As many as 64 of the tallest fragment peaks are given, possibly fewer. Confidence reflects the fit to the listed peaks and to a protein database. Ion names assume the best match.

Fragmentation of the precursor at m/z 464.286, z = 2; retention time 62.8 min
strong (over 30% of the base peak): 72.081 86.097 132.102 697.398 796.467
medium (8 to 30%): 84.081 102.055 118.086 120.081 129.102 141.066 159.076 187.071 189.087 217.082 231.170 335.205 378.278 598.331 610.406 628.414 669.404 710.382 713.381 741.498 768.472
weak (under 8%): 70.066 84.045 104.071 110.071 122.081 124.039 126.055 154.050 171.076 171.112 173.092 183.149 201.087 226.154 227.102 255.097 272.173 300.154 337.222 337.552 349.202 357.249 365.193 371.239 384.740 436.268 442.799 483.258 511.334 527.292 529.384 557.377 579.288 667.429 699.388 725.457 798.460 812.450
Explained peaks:
132.10 y1
231.17 y2
557.38 y5
628.41 y6
741.50 y7
187.07 b2
300.15 b3
527.29 b5
598.33 b6
697.40 b7
349.20 b7++
796.47 b8
159.08 a2
669.40 a7
768.47 a8
171.11 int(AV)
72.08 Imm-V
84.05 Imm-E-H2O
86.10 Imm-L/I
102.06 Imm-E
Match: GELARAVVL
Confidence in the match: 99%
Alternatives: n/a
Modified residues: none
Formula: C41H74N12O12
Calculated mass: 926.5549 Da
Backbone bonds with an ion: 7 of 8
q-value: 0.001
Protein: Dual specificity protein phosphatase 2 (DUSP2, Q05923)

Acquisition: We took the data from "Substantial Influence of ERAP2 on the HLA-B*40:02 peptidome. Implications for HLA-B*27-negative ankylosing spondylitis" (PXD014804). The sample comes from Homo sapiens. Keep in mind that nobody digested this sample with a protease before measuring it. Instrument and fragmentation method: Q Exactive, HCD.